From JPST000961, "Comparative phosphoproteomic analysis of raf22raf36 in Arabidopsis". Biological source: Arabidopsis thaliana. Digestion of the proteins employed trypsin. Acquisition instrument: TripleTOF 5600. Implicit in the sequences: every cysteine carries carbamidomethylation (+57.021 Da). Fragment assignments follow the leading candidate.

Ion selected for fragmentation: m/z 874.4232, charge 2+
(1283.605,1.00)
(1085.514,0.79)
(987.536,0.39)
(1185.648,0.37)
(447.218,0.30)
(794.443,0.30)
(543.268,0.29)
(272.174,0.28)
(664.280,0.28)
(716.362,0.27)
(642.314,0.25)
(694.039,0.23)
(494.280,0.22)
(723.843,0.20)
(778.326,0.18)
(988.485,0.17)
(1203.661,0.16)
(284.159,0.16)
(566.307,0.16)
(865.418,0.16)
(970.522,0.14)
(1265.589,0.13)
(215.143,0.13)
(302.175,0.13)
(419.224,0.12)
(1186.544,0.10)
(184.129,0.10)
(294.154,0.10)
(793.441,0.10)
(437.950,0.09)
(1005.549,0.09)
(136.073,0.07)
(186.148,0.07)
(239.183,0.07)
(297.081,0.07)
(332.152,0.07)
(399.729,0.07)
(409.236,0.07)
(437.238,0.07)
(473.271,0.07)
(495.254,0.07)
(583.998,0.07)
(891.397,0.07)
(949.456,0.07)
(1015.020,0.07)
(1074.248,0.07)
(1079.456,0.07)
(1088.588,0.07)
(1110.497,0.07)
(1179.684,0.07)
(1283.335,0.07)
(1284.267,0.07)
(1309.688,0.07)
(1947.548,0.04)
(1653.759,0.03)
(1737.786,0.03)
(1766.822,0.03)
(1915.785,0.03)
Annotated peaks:
imm(Y) 136.073
b2 215.143
y2 272.174
b3-H2O 284.159
b3 302.175
b4-H2O 447.218
y9-H3PO4 2+ 494.280
y9 2+ 543.268
y5-H3PO4 566.307
y11 2+ 642.314
y5 664.280
y12 2+ 723.843
y6 778.326
y7-H3PO4 793.441
precursor-H2O 2+ 865.418
y7 891.397
b9 970.522
y9-H3PO4 987.536
y9 1085.514
y10-H3PO4 1088.588
y11-H3PO4 1185.648
y10 1186.544
y11-H2O 1265.589
y11 1283.605
b12 1309.688
Match: TLSYPTPPLNPQS(ph)PR [99%]
Calculated mass: 1746.8342 Da; Precursor error: -1.3 ppm; Explained intensity: 67%